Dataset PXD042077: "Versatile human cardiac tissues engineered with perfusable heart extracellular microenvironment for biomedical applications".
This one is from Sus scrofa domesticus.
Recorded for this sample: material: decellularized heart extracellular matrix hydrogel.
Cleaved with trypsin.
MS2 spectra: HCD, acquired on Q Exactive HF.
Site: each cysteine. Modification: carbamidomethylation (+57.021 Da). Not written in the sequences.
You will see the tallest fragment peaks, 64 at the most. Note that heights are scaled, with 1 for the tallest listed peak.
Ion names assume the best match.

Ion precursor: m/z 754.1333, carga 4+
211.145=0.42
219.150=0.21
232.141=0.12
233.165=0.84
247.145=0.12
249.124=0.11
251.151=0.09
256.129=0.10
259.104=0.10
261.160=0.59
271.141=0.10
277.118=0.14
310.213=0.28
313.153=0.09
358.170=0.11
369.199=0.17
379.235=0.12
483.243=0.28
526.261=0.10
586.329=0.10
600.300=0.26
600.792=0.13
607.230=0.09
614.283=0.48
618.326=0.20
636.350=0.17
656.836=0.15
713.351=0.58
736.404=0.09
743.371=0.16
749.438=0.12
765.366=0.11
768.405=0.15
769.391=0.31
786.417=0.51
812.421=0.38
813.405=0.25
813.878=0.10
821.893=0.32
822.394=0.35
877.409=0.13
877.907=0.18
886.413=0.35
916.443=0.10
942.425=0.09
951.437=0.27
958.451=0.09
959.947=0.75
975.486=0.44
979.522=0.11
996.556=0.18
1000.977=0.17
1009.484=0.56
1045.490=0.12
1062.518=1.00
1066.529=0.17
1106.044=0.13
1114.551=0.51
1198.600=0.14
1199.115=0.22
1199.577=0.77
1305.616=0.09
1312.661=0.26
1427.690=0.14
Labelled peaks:
  211.15 int. PI
  219.15 int. FV-CO
  232.14 y2
  233.17 a2
  247.15 int. FV
  249.12 int. FE-CO
  251.15 int. LH
  256.13 int. SPA
  259.10 int. GNS
  261.16 b2
  271.14 int. VGN
  277.12 int. FE
  310.21 int. PIV
  358.17 int. VGNS
  369.20 y3
  379.24 int. PAPI
  483.24 y4
  586.33 int. PIVFE
  614.28 y5
  618.33 b6
  656.84 y11++
  713.35 y6
  743.37 y19+++
  768.41 b8-H2O
  769.39 b8-NH3
  786.42 b8
  812.42 y7
  821.89 y14++
  822.39 y14++ isotope
  877.41 y15-H2O++
  877.91 y15-NH3++
  886.41 y15++
  951.44 y16-NH3++
  958.45 y8-NH3
  959.95 y16++
  975.49 y8
  979.52 b10-NH3
  996.56 b10
  1000.98 y17-NH3++
  1009.48 y17++
  1045.49 y9-NH3
  1062.52 y9
  1106.04 y19-NH3++
  1114.55 y19++
  1198.60 y21++
  1199.58 y10
  1312.66 y11
  1427.69 y12
Sequence: IFVGNSPAPIVFENTDLHSYVVMNHGR (prob. 99%)
Mods: none
Theoretical neutral mass: 3012.4916 Da
Explained intensity: 86%
Bonds covered: 18 of 26
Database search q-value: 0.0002
Stretches of unproven order: I1-F2, V3-S6, P7-A8, P9-I10, N14-T15, G26-R27